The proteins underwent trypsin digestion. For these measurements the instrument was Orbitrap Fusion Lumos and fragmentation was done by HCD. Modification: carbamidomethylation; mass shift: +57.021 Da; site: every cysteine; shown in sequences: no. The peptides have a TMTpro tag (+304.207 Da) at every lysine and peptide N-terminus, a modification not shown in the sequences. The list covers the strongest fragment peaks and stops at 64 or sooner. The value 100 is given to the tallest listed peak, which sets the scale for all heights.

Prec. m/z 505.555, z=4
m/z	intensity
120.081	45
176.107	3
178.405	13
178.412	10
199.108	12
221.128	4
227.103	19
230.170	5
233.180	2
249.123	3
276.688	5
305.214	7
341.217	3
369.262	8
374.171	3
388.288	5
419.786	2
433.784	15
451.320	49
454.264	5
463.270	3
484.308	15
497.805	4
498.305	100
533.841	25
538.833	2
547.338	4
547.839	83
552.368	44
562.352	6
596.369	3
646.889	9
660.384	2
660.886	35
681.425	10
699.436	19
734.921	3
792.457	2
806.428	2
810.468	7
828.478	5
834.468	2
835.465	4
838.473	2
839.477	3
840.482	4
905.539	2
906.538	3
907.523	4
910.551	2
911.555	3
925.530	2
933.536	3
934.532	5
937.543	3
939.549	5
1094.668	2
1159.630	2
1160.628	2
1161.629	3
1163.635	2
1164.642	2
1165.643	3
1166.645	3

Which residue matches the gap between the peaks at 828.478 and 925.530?
gap=97.052; residue=proline (P); residue mass=97.053

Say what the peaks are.
451.320 y1+
552.368 y2+
276.688 y2++
699.436 y3+
828.478 y4+
925.530 y5+
463.270 y5++
369.262 b1++
433.784 b2++
498.305 b3++
1094.668 b4+
547.839 b4++
596.369 b5++
660.886 b6++
681.425 y3-H2O+
341.217 y3-H2O++
810.468 y4-H2O+
907.523 y5-H2O+
454.264 y5-H2O++
538.833 b4-H2O++
199.108 internal PE-CO
221.128 internal FT-CO
227.103 internal PE
249.123 internal FT
374.171 internal PEF
120.081 imm. F
305.214 whole tag

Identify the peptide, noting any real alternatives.
KEEVPEFTK
Match confidence: almost certain
Lower-ranked matches: none close

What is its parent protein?
NADPH--cytochrome P450 reductase (POR, P16435), residues 48 to 56.

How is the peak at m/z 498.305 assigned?
The identity of the m/z 498.305 peak is b3++: the first 3 residues (KEE), charge 2+.

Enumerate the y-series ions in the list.
y1, y2, y3, y4 and y5.

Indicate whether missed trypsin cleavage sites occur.
Yes, 1: after K1.